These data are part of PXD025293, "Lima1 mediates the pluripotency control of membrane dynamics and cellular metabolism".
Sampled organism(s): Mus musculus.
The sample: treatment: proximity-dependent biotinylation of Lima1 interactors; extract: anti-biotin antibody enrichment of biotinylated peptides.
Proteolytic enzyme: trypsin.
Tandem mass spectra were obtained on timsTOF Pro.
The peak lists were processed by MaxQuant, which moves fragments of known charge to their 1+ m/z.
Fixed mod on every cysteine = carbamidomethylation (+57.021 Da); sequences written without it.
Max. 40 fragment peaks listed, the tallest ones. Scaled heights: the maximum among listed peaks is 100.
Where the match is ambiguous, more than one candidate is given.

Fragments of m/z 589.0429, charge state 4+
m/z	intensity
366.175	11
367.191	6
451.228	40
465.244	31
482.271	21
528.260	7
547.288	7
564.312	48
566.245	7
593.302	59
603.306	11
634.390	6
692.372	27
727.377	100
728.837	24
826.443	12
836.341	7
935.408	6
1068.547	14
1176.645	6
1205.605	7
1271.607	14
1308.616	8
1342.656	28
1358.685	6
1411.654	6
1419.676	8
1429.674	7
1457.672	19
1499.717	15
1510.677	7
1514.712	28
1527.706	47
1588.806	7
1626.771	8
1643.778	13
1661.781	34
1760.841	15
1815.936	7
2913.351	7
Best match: HVEVQVFGDHHGNAVYLFER, 99%
Theoretical neutral mass: 2352.1400 Da | Share of listed intensity explained: 82% | Cleavages seen: 14 of 19 | Protein's organism: Mus musculus | Order not fixed by the main ion series: H1-E3, G12-N13, F18-R20
Ions assigned:
366.175	11	b3
367.191	6	unknown
451.228	40	y3
465.244	31	b4
482.271	21	unknown
528.260	7	unknown
547.288	7	y4-NH3
564.312	48	y4
566.245	7	unknown
593.302	59	b5
603.306	11	y10^2
634.390	6	unknown
692.372	27	b6
727.377	100	y5
728.837	24	b13^2
826.443	12	y6
836.341	7	unknown
935.408	6	unknown
1068.547	14	y9
1176.645	6	unknown
1205.605	7	y10
1271.607	14	unknown
1308.616	8	unknown
1342.656	28	y11
1358.685	6	unknown
1411.654	6	unknown
1419.676	8	unknown
1429.674	7	unknown
1457.672	19	y12
1499.717	15	a14
1510.677	7	b14-NH3
1514.712	28	y13
1527.706	47	b14
1588.806	7	unknown
1626.771	8	b15
1643.778	13	y14-H2O
1661.781	34	y14
1760.841	15	y15
1815.936	7	unknown
2913.351	7	unknown